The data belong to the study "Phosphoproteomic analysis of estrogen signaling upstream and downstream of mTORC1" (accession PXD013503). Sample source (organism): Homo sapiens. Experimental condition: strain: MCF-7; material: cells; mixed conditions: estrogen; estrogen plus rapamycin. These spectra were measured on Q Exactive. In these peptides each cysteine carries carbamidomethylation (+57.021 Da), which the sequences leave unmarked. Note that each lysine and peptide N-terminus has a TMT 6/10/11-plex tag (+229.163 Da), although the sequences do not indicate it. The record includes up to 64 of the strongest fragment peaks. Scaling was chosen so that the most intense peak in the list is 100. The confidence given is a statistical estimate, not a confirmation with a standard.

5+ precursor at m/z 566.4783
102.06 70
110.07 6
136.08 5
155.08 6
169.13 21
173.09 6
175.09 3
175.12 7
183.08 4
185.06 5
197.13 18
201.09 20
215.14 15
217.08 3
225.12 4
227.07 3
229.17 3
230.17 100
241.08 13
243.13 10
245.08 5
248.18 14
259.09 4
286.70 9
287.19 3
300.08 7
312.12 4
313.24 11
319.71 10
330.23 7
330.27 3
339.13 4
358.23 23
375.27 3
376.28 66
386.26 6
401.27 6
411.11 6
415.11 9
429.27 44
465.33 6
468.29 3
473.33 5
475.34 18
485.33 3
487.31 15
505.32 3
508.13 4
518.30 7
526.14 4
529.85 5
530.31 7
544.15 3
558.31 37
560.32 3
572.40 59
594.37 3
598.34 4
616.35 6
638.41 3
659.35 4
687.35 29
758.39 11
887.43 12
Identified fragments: imm(E) 102.06 | int. PV-CO 169.13 | int. AE-CO 173.09 | int. AE-H2O 183.08 | int. PV 197.13 | int. AE 201.09 | int. EL-CO 215.14 | int. ED-CO 217.08 | int. EL-H2O 225.12 | int. ED-H2O 227.07 | tag ion 230.17 | int. EE-H2O 241.08 | int. EL 243.13 | int. ED 245.08 | int. EE 259.09 | y3^2 286.70 | b1 287.19 | a2 330.23 | b2 358.23 | y1 376.28 | a3 401.27 | b3 429.27 | y4^2 465.33 | y2 475.34 | int. EK 487.31 | y5^2 529.85 | a4 530.31 | b4 558.31 | y3 572.40 | y6^2 594.37 | int. EEK-H2O 598.34 | int. EEK 616.35 | a5 659.35 | b5 687.35 | b6 758.39 | b7 887.43
Top hit: GAAEEAELEDS(ph)DDEEKPVK, confident, 99%
Modifications: phosphorylation on S11; Elemental formula: C108[13C]12H194N24[15N]3O48P; Precursor mass error: -2.5 ppm; Bond coverage: 13 of 18; Protein's organism: Homo sapiens; Measured neutral mass: 2827.355 Da; Residues the ladder does not order: L8-D13